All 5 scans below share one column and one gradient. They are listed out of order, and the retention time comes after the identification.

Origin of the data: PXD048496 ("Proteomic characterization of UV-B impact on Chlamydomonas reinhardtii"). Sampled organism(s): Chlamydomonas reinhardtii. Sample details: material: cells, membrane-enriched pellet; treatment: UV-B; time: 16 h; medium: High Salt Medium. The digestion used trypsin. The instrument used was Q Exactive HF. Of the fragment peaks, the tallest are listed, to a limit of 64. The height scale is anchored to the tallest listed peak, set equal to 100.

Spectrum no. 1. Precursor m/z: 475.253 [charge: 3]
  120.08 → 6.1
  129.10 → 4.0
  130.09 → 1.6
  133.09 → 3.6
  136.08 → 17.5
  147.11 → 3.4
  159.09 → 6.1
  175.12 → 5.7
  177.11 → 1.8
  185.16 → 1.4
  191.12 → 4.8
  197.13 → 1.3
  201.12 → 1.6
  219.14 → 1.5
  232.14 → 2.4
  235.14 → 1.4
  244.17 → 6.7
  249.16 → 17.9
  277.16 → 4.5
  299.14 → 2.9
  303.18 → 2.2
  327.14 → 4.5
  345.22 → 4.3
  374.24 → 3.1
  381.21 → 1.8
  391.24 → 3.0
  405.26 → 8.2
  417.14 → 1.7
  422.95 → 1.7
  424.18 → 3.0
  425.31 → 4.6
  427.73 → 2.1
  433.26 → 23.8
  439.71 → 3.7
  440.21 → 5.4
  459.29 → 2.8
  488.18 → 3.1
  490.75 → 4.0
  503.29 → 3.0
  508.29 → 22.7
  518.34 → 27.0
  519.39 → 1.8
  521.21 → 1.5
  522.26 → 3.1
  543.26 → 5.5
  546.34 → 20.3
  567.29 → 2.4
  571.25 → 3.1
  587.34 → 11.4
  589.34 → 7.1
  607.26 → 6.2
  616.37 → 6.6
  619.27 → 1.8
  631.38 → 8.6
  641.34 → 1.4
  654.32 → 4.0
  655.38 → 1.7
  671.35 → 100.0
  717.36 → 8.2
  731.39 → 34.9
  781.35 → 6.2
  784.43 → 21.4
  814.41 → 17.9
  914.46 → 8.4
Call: RLYIPGDM[Oxidation]AFPK (secure)
Matched peaks:
mz,ion
120.08,F immonium
129.10,y(1)-H2O
130.09,y(1)-NH3
136.08,Y immonium
147.11,y(1)
244.17,y(2)
391.24,y(3)
405.26,a(3)
433.26,b(3)
439.71,y(8)++
518.34,a(4)
546.34,b(4)
717.36,y(7)-CH4SO
814.41,y(8)-CH4SO
Likely co-fragmented peptide: AFDLEGGLK, charge 2, m/z 475.25; its peaks: y(4) 374.24, y(5) 503.29, y(6) 616.37, y(7) 731.39
tR = 33.6 min

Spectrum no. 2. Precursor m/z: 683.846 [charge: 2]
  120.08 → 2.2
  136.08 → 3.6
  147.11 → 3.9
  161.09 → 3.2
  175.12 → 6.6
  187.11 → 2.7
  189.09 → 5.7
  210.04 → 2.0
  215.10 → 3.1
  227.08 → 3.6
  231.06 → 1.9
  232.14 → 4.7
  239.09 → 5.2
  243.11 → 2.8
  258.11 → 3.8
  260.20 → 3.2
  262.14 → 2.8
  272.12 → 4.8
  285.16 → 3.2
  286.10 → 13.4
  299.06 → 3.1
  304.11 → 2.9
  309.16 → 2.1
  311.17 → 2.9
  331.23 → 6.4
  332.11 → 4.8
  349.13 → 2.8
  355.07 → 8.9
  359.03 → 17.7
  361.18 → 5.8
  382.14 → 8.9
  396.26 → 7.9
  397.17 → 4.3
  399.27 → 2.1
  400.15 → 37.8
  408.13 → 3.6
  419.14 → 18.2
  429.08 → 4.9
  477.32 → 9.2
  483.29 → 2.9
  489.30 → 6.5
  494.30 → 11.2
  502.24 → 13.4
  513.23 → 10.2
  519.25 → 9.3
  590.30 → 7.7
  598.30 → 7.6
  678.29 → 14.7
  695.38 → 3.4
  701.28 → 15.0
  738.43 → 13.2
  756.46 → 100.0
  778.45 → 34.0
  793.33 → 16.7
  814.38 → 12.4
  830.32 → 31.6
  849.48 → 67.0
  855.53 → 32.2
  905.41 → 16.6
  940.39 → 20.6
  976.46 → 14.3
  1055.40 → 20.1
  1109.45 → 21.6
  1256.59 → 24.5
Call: STDDVAGNLYAIK (secure)
Matched peaks:
mz,ion
136.08,Y immonium
147.11,y(1)
161.09,a(2)
189.09,b(2)
260.20,y(2)
285.16,int GNL
286.10,b(3)-H2O
304.11,b(3)
331.23,y(3)
332.11,int TDD
419.14,b(4)
494.30,y(4)
778.45,y(7)
849.48,y(8)
tR = 31.7 min

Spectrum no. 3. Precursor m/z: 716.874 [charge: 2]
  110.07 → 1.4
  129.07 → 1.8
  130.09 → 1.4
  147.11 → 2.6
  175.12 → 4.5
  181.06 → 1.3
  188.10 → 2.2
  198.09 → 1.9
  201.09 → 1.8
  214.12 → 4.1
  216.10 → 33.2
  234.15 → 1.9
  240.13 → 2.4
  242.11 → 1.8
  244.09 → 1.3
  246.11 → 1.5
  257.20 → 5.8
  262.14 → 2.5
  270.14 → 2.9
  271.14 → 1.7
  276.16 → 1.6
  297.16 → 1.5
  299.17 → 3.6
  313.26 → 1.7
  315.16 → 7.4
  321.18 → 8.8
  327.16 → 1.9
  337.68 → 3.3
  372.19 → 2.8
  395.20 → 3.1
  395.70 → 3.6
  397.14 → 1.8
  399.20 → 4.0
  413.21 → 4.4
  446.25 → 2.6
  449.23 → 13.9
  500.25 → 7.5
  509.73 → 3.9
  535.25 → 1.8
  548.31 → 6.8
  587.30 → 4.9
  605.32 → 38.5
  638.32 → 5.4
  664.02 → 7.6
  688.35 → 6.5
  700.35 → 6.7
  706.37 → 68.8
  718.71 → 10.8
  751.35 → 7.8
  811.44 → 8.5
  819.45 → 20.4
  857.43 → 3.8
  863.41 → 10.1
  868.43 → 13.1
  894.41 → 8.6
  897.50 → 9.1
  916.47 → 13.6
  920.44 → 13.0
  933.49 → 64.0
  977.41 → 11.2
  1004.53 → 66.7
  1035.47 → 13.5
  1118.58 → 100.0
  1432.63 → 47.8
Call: TNVNANLTGVQSSK (secure)
Matched peaks:
mz,ion
130.09,y(1)-NH3
147.11,y(1)
188.10,a(2)
198.09,b(2)-H2O
214.12,int NV
216.10,b(2)
234.15,y(2)
297.16,b(3)-H2O
299.17,int ANL
315.16,b(3)
321.18,y(3)
372.19,int GVQS
399.20,int NVNA
413.21,int NANL
449.23,y(4)
500.25,b(5)
548.31,y(5)
605.32,y(6)
688.35,y(7)-H2O
706.37,y(7)
819.45,y(8)
916.47,y(9)-NH3
933.49,y(9)
1004.53,y(10)
1118.58,y(11)
tR = 13.4 min

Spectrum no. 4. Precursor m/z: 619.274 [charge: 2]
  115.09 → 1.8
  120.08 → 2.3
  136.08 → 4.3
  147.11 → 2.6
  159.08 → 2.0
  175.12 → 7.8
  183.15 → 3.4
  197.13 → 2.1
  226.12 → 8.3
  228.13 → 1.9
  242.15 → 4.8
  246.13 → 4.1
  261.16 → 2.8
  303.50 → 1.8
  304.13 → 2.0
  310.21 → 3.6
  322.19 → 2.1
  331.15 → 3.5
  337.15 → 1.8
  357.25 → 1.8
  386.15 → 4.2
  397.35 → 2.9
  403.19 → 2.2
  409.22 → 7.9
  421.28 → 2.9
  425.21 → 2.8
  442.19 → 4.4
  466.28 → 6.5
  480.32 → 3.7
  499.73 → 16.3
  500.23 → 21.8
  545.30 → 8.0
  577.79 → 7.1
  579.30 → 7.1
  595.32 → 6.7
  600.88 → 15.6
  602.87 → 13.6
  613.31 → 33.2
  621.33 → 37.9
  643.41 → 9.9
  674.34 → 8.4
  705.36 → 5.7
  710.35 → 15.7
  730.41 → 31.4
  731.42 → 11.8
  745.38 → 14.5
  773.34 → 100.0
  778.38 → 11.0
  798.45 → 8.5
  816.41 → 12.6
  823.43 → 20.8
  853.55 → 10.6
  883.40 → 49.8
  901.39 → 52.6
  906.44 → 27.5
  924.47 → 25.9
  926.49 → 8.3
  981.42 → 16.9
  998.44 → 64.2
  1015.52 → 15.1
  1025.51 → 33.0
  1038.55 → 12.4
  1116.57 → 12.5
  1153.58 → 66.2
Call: [Gln->pyro-Glu]-QQPQC[Carbamidomethyl]GFSFR (secure)
Matched peaks:
mz,ion
120.08,F immonium
175.12,y(1)
322.19,y(2)
337.15,b(3)
386.15,int PQC[Carbamidomethyl]
409.22,y(3)
442.19,y(7)-H2O++
499.73,y(8)++
613.31,y(5)
773.34,y(6)
883.40,y(7)-H2O
901.39,y(7)
981.42,y(8)-NH3
998.44,y(8)
tR = 36.5 min

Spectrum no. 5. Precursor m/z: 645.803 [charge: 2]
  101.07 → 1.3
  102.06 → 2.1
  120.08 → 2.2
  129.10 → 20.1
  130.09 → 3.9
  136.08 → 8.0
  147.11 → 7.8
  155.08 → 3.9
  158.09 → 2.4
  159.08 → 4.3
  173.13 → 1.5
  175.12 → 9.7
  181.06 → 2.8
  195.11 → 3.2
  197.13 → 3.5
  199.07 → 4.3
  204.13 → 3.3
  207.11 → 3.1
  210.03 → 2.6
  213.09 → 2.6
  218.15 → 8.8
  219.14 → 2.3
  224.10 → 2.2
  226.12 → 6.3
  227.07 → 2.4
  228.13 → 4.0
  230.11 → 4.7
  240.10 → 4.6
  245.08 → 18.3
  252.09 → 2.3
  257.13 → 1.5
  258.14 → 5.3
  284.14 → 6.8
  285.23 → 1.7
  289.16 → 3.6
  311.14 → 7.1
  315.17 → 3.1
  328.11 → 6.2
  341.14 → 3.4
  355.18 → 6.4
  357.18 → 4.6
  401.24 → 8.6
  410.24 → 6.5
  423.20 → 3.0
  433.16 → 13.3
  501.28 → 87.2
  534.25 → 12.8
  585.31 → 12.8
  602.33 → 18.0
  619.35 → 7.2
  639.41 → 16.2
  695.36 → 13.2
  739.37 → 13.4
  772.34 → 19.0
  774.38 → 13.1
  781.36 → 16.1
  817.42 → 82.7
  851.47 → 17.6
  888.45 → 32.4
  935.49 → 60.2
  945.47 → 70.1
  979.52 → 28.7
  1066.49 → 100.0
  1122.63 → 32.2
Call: DETGASQTPWAK (secure)
Matched peaks:
mz,ion
101.07,Q immonium
102.06,E immonium
129.10,y(1)-H2O
130.09,y(1)-NH3
147.11,y(1)
159.08,int TG
218.15,y(2)
227.07,b(2)-H2O
230.11,int QT
245.08,b(2)
284.14,int PW
328.11,b(3)-H2O
355.18,int PWA
501.28,y(4)
602.33,y(5)
817.42,y(7)
888.45,y(8)
945.47,y(9)
tR = 16.3 min